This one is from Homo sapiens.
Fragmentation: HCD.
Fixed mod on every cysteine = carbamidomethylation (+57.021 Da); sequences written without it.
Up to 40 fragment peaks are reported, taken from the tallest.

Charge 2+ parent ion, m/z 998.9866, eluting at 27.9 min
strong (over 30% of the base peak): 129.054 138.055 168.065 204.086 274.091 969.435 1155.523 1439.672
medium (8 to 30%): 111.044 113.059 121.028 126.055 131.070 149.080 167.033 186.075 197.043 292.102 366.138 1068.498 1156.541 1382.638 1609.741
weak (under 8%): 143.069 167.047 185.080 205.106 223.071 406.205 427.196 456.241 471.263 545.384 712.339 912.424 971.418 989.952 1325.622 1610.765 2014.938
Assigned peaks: 406.205 is y4+; 912.424 is y10+; 969.435 is y11+; 1068.498 is y12+; 1155.523 is y13+; 1325.622 is y15+; 1382.638 is y16+; 1439.672 is y17+; 427.196 is b6-H2O+
Peptide candidates:
1. SSGGVGLGGGLSVGGSGFSASSGR (probable)
Modifications: none | Elemental formula: C81H133N27O32 | Intensity explained: 23% | Protein: Keratin, type II cytoskeletal 5 (KRT5, P13647) | Measured neutral mass: 1995.959 Da | Order taken from the database: S1-L7, G10-L11, G15-A20, S21-R24